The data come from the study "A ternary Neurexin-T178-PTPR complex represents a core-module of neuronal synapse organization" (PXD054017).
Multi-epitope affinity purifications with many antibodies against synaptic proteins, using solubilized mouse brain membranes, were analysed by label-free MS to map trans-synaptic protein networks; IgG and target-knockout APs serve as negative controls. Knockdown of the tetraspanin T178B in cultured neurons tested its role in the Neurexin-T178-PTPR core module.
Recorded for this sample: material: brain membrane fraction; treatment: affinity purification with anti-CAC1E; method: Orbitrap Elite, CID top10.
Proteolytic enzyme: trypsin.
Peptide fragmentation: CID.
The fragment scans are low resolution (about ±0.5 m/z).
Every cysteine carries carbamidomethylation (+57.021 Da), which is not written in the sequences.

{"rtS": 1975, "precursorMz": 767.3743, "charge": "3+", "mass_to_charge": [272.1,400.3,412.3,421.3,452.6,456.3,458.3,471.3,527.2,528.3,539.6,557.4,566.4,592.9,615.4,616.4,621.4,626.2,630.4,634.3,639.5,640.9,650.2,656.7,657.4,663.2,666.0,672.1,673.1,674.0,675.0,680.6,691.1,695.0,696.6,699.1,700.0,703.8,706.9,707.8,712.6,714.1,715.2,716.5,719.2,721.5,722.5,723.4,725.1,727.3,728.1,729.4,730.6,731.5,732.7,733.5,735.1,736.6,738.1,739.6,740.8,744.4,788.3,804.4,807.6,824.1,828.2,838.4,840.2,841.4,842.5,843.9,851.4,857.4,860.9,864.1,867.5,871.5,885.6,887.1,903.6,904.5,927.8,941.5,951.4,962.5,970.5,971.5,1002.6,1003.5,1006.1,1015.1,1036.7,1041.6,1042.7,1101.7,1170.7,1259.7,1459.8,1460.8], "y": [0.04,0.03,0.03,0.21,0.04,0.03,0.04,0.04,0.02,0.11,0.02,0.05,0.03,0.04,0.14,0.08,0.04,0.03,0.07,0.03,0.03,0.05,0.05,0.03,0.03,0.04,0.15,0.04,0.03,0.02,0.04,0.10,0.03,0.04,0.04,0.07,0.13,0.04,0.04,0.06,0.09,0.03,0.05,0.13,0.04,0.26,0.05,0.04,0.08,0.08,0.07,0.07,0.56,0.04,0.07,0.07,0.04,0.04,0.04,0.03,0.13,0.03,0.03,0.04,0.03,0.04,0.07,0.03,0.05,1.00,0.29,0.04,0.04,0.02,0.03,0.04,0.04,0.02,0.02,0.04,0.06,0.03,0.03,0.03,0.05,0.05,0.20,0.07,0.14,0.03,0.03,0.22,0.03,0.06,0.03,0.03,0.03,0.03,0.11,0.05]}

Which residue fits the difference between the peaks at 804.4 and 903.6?
For a gap of 99.2, the match is valine (V), with residue mass 99.1.

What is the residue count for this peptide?
21 residues long.

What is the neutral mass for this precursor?
It is 2299.101 Da, since (m/z − 1.00728) × 3 gives that value.

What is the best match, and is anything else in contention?
SEKETTQVVQEAEPESGAQPR (secure)

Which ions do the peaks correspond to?
272.1 = y2, 400.3 = y3, 421.3 = y8++, 471.3 = y4, 528.3 = y5, 615.4 = y6, 630.4 = b11++, 666.0 = b12++, 721.5 = b13-H2O++, 730.6 = b13++, 744.4 = y7, 804.4 = b7, 841.4 = y8, 842.5 = y8 isotope, 903.6 = b8, 904.5 = b8 isotope, 970.5 = y9, 971.5 = y9 isotope, 1002.6 = b9, 1003.5 = b9 isotope, 1015.1 = b19++, 1041.6 = y10, 1259.7 = b11, 1459.8 = b13, 1460.8 = b13 isotope

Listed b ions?
b7, b8, b9, b11, b12, b13 and b19.

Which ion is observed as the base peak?
The annotation at m/z 841.4 is y8, which stands for the last 8 residues (PESGAQPR), charge 1+.

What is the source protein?
Protein PRRC2C (Prrc2c, Q3TLH4, Mus musculus), residues 613 to 633.

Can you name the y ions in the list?
y2, y3, y4, y5, y6, y7, y8, y9 and y10.